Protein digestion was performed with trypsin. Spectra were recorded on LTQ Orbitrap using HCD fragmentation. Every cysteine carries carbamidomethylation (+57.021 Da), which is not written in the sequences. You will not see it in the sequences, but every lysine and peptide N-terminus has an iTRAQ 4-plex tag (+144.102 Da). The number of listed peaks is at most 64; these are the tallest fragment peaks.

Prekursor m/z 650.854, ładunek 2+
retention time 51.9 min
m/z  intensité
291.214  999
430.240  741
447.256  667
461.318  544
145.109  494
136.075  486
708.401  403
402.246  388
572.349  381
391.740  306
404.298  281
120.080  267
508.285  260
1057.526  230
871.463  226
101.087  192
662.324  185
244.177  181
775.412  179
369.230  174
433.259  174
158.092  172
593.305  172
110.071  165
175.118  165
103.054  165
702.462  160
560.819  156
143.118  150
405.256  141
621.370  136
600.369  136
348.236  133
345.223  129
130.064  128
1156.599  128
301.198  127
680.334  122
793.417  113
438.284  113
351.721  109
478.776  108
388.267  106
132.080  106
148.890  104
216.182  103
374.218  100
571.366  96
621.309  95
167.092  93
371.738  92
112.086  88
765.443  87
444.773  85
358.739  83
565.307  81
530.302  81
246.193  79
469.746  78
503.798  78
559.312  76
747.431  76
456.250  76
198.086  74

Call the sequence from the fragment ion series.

The precursor appears at m/z 650.854 with charge 2+; its neutral mass is 1299.693 Da.

From a start of water plus a proton (19.018), the y ions read from the C-terminal end:
y1 175.118: +156.100 = R
y3 345.223: +170.105 = a gap (could be A + V, or G + L/I, in either order)
y4 508.285: +163.062 = Y
y5 621.370: +113.085 = L/I
y6 708.401: +87.031 = S
y7 871.463: +163.062 = Y
y? 1057.526: +186.063 = a gap (could be W, or A + D, or E + G, in either order)
Taking the last y ion from MH+ leaves 243.17 = V with the terminal +144.10

b-ion ladder, read starting at the N-terminus, from a single proton (1.007):
b1 244.177: +243.170 = V with the terminal +144.10
b2 301.198: +57.021 = G
b3 430.240: +129.042 = E
b4 593.305: +163.065 = Y
b5 680.334: +87.029 = S
b6 793.417: +113.083 = L/I

These singly charged ions give only part of the sequence: VGEYSLY[gap 170.105]R. L is written for L/I.

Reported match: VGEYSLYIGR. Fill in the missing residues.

IG weighs 170.106, for the gap of 170.105.
Its calculated mass is 1299.694 Da, and the precursor gives 1299.693.

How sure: very high
Peak assignments: imm. R-NH3 112.086 | imm. Y 136.075 | intact tag 145.109 | y1-NH3 158.092 | y1 175.118 | a1 216.182 | b1 244.177 | b2 301.198 | y3 345.223 | a3 402.246 | b3 430.240 | internal LYIG 447.256 | y4 508.285 | a4 565.307 | b4 593.305 | y5 621.370 | b5-H2O 662.324 | b5 680.334 | y6 708.401 | b6-H2O 775.412 | b6 793.417 | y7 871.463 | y9 1057.526